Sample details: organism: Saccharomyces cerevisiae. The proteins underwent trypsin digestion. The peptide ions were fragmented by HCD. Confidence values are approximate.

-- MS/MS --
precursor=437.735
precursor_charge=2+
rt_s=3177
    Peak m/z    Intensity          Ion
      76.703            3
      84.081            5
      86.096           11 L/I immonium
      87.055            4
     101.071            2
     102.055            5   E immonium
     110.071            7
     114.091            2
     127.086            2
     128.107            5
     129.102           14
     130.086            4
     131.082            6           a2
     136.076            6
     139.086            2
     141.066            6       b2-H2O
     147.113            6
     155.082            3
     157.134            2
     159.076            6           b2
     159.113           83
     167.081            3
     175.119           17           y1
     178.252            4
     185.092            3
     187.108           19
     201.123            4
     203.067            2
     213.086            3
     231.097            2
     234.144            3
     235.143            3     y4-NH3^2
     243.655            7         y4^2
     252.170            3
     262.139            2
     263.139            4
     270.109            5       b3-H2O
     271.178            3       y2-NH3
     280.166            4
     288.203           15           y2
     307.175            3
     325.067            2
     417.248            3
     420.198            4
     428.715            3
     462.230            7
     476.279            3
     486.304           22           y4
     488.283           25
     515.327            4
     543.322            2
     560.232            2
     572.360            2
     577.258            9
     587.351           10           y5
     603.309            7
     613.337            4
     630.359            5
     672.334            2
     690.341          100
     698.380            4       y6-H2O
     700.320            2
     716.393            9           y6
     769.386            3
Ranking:
1. GTETPTLR, 0.85
Mods: none
Explained intensity: 25%
Backbone bonds with an ion: 5 of 7
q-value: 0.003
Residues the ladder does not order: G1-T2, P5-T6
Probably co-isolated: SVSDAELR [z=2] - b2 187.108, y3 417.248, y4 488.283, y5 603.309, y6 690.341